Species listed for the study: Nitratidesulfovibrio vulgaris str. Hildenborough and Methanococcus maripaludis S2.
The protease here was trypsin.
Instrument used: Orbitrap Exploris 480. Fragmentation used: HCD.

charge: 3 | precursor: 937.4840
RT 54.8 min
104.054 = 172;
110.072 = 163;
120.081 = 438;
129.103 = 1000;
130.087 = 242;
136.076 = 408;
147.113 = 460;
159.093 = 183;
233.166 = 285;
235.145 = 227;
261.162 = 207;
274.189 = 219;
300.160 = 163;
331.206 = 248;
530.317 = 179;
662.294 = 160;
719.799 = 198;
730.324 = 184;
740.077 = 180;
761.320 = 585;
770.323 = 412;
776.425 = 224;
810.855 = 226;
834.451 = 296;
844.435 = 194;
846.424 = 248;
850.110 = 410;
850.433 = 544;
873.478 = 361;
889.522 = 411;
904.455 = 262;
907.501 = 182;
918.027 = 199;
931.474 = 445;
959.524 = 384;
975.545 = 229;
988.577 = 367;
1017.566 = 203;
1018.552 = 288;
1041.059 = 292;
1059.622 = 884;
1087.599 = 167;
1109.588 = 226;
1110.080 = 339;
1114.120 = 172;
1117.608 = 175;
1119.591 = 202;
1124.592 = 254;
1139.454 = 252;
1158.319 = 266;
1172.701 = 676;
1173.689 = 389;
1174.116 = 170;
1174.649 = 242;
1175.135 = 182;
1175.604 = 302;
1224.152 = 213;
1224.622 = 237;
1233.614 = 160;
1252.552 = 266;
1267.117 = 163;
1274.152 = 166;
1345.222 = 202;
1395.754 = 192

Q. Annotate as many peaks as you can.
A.
ion	m/z
y1 +K	147.11
y6^2+	331.21
y7 +D	776.43
y8 +L	889.52
y9 +V	988.58
y10 +A	1059.62
y10^2+	530.32
y11 +I	1172.70
y17^2+	918.03
y18^2+ +D	975.55
y19^2+ +M	1041.06
y20^2+ +H	1109.59
y24^3+	904.46
b6	730.32
b9 +MDY	1139.45
b10 +I	1252.55
b11^2+ +A	662.29
b12^2+ +D	719.80
b13^2+ +T	770.32
y1-H2O	129.10
y1-NH3	130.09
b13-H2O^2+	761.32
b14-H2O^2+	810.86
b23-H2O^2+	1267.12
a2	235.15
precursor-H2O^3+	931.47
internal-IAD	300.16
immonium M	104.05
immonium H	110.07
immonium Y	136.08
y20^2+ iso1	1110.08

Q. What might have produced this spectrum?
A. VYTNDHMDYIADTVIAVLDRASSIK (very high, 99%)